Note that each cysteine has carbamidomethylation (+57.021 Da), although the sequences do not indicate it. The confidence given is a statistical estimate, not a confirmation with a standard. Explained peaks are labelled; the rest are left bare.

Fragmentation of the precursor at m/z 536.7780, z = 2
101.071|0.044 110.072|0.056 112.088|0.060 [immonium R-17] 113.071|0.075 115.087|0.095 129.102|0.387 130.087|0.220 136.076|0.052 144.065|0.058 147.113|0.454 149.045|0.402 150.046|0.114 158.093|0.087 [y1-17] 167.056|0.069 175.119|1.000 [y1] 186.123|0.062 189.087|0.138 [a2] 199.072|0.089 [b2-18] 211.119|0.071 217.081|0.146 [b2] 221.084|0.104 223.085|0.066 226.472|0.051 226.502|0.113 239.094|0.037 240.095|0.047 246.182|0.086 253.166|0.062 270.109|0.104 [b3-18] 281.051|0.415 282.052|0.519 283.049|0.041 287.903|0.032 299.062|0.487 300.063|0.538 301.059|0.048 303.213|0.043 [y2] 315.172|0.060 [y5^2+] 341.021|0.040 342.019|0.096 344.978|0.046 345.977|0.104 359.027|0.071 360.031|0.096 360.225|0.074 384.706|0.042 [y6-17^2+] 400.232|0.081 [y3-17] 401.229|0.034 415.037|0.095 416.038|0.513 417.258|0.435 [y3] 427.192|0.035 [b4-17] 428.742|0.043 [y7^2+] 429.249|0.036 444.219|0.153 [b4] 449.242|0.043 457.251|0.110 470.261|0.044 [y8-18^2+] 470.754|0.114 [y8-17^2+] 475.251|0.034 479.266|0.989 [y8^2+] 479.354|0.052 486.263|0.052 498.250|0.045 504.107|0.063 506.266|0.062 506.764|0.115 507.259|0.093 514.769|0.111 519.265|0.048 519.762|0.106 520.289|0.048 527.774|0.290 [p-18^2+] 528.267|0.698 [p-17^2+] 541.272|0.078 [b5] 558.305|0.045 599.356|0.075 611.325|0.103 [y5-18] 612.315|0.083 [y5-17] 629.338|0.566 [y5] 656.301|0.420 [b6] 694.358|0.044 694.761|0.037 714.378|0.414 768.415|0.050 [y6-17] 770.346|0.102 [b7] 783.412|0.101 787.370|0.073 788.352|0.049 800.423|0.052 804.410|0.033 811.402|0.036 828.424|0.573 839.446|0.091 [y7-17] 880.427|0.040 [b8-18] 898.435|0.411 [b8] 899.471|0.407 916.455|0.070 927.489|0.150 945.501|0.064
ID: DTARPDNKR
How sure: 99%
Elemental formula: C42H73N17O16
Monoisotopic mass: 1071.5421 Da
Bonds covered: 7 of 8
Cleavage: one end was not made by the enzyme
Stretches of unproven order: A3-R4

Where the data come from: The origin of the sample is Saccharomyces cerevisiae. Sample details: strain: W303 background; material: cell extract immunoprecipitate; time: mid S-phase; extract: IgG immunoprecipitation, gel lane cut into 40 slices. Peptides were generated by digestion with trypsin. These spectra were measured on Orbitrap Exploris 480.